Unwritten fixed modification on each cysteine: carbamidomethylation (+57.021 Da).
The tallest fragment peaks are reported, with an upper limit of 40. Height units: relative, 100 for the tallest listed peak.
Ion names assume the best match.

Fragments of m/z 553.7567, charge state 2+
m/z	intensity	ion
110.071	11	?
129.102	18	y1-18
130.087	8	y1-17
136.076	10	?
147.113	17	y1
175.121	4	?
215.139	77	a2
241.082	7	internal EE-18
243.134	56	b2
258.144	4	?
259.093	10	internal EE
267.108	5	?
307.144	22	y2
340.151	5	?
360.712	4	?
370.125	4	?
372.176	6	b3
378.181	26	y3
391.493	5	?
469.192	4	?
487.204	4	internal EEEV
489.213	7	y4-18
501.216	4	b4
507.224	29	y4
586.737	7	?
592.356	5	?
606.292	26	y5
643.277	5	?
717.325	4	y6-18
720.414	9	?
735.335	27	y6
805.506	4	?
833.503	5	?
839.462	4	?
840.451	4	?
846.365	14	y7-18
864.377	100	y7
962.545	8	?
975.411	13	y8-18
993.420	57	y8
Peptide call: IEEEVEACK
Confidence in the match: 99%
PTMs: only the fixed ones
Monoisotopic mass: 1105.4961 Da
Precursor mass error: +2.4 ppm
Intensity explained: 83%
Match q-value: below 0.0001
Order not fixed by the main ion series: none

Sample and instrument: The material is from Mus musculus. Sample details: material: primary myoblasts; genotype: floxed control (Tnf flox); time: 2 days differentiation; extract: nuclear protein fraction. Peptides were generated by digestion with trypsin. The fragmentation method was HCD, and the measurements were made on Orbitrap Exploris 480.